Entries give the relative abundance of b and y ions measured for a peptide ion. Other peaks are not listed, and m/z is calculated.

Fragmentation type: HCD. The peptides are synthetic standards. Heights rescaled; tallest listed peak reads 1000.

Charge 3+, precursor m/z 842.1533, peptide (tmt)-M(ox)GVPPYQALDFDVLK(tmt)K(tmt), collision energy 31
[367.270]=20 (y2++)
[376.276]=130 (y1)
[377.206]=60 (b1)
[423.812]=30 (y3++)
[434.227]=40 (b2)
[473.347]=390 (y4++)
[530.860]=30 (y5++)
[533.295]=580 (b3)
[604.394]=360 (y6++)
[630.348]=10 (b4)
[661.908]=60 (y7++)
[718.450]=40 (y8++)
[733.534]=80 (y2)
[753.968]=50 (y9++)
[817.998]=30 (y10++)
[846.618]=90 (y3)
[890.464]=50 (b6)
[899.529]=20 (y11++)
[945.686]=60 (y4)
[948.056]=90 (y12++)
[996.582]=1000 (y13++)
[1018.523]=30 (b7)
[1046.116]=10 (y14++)
[1060.713]=70 (y5)
[1074.627]=70 (y15++)
[1089.560]=30 (b8)
[1202.644]=10 (b9)
[1207.781]=70 (y6)
[1317.671]=60 (b10)
[1322.808]=80 (y7)
[1435.892]=30 (y8)
[1506.930]=20 (y9)
[1579.766]=30 (b12)

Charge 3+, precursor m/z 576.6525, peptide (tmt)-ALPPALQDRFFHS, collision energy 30
[243.109]=140 (y2)
[301.207]=40 (b1)
[347.177]=50 (y5++)
[390.177]=10 (y3)
[414.291]=320 (b2)
[468.720]=20 (y7++)
[511.344]=20 (b3)
[525.262]=30 (y8++)
[596.356]=80 (b9++)
[657.833]=80 (y11++)
[669.890]=180 (b10++)
[679.434]=200 (b5)
[693.347]=20 (y5)
[743.424]=1000 (b11++)
[792.518]=40 (b6)
[808.374]=50 (y6)
[811.954]=20 (b12++)
[936.432]=100 (y7)
[1035.604]=30 (b8)
[1049.516]=50 (y8)
[1120.553]=30 (y9)
[1217.606]=30 (y10)

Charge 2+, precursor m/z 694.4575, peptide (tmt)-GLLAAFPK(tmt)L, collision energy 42
[287.192]=410 (b1)
[400.276]=610 (b2)
[489.360]=130 (y2)
[513.360]=550 (b3)
[584.397]=690 (b4)
[586.413]=1000 (y3)
[628.910]=40 (b8++)
[655.434]=680 (b5)
[733.481]=210 (y4)
[802.502]=280 (b6)
[804.518]=120 (y5)
[875.555]=100 (y6)
[988.639]=40 (y7)
[1101.723]=10 (y8)

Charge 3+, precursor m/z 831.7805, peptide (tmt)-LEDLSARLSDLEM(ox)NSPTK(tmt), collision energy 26
[287.692]=40 (y3++)
[343.254]=130 (b1)
[376.276]=120 (y1)
[461.747]=30 (y6++)
[477.323]=30 (y2)
[507.793]=70 (b7++)
[574.376]=320 (y3)
[587.324]=400 (b3)
[607.851]=30 (b9++)
[661.408]=110 (y4)
[665.364]=1000 (b10++)
[700.408]=40 (b4)
[721.906]=70 (b11++)
[775.451]=80 (y5)
[786.428]=300 (b12++)
[787.440]=210 (b5)
[853.951]=30 (y13++)
[858.477]=90 (b6)
[859.945]=60 (b13++)
[916.967]=80 (b14++)
[922.487]=160 (y6)
[954.009]=270 (y15++)
[960.483]=150 (b15++)
[1011.522]=50 (y16++)
[1076.044]=50 (y17++)
[1164.613]=130 (y8)

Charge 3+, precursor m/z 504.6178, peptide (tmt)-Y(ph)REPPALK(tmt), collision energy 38
[315.154]=430 (b2++)
[329.228]=240 (y4++)
[376.276]=730 (y1)
[377.755]=600 (y5++)
[379.675]=1000 (b3++)
[428.202]=190 (b4++)
[473.200]=70 (b1)
[476.728]=80 (b5++)
[489.360]=780 (y2)
[512.247]=300 (b6++)
[520.327]=40 (y7++)
[560.397]=550 (y3)
[568.789]=160 (b7++)
[657.450]=700 (y4)
[754.502]=710 (y5)
[758.344]=190 (b3)
[883.545]=30 (y6)
[1136.570]=20 (b7)

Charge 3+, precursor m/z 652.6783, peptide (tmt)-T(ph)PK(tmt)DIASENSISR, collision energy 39
[175.119]=400 (y1)
[262.151]=70 (y2)
[375.235]=40 (y3)
[411.184]=420 (b1)
[433.251]=60 (b3++)
[462.267]=80 (y4)
[490.765]=150 (b4++)
[547.307]=70 (b5++)
[576.310]=220 (y5)
[582.825]=30 (b6++)
[690.862]=30 (b8++)
[705.353]=60 (y6)
[724.899]=70 (y11++)
[773.425]=1000 (y12++)
[791.400]=50 (b10++)
[792.385]=210 (y7)
[863.422]=260 (y8)
[976.506]=360 (y9)
[1091.533]=100 (y10)

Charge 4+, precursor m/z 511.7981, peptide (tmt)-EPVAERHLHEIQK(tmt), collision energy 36
[252.671]=40 (y2++)
[309.213]=20 (y3++)
[359.213]=230 (b1)
[376.276]=700 (y1)
[433.577]=200 (b9+++)
[442.264]=70 (y5++)
[456.266]=240 (b2)
[476.591]=560 (b10+++)
[497.286]=40 (y10+++)
[504.334]=1000 (y2)
[514.286]=110 (b11+++)
[524.790]=360 (b7++)
[555.334]=100 (b3)
[556.972]=40 (b12+++)
[562.660]=60 (y12+++)
[567.335]=410 (y7++)
[581.333]=750 (b8++)
[617.418]=400 (y3)
[626.371]=50 (b4)
[649.862]=430 (b9++)
[714.383]=350 (b10++)
[745.425]=70 (y10++)
[746.461]=200 (y4)
[755.414]=40 (b5)
[770.925]=50 (b11++)
[843.486]=40 (y12++)
[1161.658]=30 (b8)

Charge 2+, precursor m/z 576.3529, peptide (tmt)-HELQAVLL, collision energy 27
[245.186]=140 (y2)
[369.211]=230 (b4++)
[404.729]=1000 (b5++)
[454.264]=390 (b6++)
[510.806]=50 (b7++)
[609.356]=30 (b3)
[737.414]=30 (b4)
[808.451]=100 (b5)
[907.520]=140 (b6)

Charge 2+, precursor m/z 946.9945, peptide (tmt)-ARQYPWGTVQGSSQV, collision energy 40
[246.145]=112 (y2)
[301.207]=450 (b1)
[457.308]=425 (b2)
[544.796]=775 (b7++)
[585.367]=288 (b3)
[595.319]=1000 (b8++)
[644.854]=387 (b9++)
[708.883]=538 (b10++)
[737.394]=387 (b11++)
[748.430]=288 (b4)
[1031.562]=175 (b6)
[1088.584]=312 (b7)
[1189.632]=363 (b8)
[1288.700]=225 (b9)
[1416.759]=150 (b10)

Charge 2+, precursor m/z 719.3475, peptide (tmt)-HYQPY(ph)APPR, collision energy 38
[175.119]=300 (y1)
[272.172]=170 (y2)
[367.229]=910 (b1)
[369.224]=560 (y3)
[378.206]=20 (b4++)
[440.262]=140 (y4)
[499.720]=210 (b5++)
[530.292]=530 (b2)
[535.239]=100 (b6++)
[658.351]=1000 (b3)
[683.291]=30 (y5)
[755.404]=20 (b4)
[780.344]=890 (y6)
[998.433]=90 (b5)
[1069.471]=160 (b6)
[1071.466]=430 (y8)
[1166.523]=30 (b7)